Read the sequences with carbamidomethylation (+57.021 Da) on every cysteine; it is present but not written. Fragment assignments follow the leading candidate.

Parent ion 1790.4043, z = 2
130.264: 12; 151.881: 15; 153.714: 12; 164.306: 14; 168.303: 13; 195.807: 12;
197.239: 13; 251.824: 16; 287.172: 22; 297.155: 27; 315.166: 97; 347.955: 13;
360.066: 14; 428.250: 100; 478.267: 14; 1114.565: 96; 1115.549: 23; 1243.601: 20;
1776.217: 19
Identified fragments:
- y9, 1114.565
- y10, 1243.601
- b3, 315.166
- b4, 428.250
- b3-H2O, 297.155
- a3, 287.172
Matches:
#1 NSLLIAPMPTASTAQILGNNESIEPYTSNIYTR 0.60
#2 anything else 0.40
Precursor neutral mass: 3578.794 Da

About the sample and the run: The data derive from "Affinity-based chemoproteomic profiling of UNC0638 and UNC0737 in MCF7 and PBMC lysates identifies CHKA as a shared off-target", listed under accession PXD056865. Material from Homo sapiens was analysed. The digest was prepared with trypsin. The instrument in this experiment was Q Exactive. Note that fragments of known charge are reported as if singly charged.